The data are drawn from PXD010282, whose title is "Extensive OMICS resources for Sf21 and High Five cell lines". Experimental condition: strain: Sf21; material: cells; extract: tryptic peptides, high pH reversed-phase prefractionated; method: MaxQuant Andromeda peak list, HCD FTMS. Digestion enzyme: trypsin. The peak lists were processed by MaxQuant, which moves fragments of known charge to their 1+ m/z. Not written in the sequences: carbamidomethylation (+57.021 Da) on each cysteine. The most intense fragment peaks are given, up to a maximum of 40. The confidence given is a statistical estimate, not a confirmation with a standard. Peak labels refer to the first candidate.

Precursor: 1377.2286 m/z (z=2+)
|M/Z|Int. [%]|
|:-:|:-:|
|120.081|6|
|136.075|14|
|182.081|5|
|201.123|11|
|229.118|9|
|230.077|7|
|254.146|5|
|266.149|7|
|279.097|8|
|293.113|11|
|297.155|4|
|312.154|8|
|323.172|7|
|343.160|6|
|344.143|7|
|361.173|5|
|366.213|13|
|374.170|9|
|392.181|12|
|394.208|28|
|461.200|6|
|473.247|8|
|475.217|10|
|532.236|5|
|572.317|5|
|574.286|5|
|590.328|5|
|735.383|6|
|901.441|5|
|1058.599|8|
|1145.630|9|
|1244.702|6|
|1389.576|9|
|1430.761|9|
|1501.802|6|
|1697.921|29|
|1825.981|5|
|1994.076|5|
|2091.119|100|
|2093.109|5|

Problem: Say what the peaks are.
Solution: y_5 473.247; y_6 +V 572.317; y_7 +Y 735.383; y_10 +PLL 1058.599; y_11 +S 1145.630; y_12 +V 1244.702; y_14 +GE 1430.761; y_15 +A 1501.802; y_17 +PV 1697.921; y_19 +GA 1825.981; y_21 +PA 1994.076; y_22 +P 2091.119; b_2 +EY 293.113; b_3 +V 392.181; b_3-H2O 374.170; b_5-H2O 532.236; int. SL 201.123; int. EV 229.118; int. PPA 266.149; int. PAGA 297.155; int. PPAG 323.172; int. PPAGA 394.208; imm(Y) 136.075

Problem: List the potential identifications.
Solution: EYVASLPPAGAPVAGEVSPLLYVGGSPR (almost certain)

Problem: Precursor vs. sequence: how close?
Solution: Error -0.3 ppm vs. calculated m/z 1377.2291.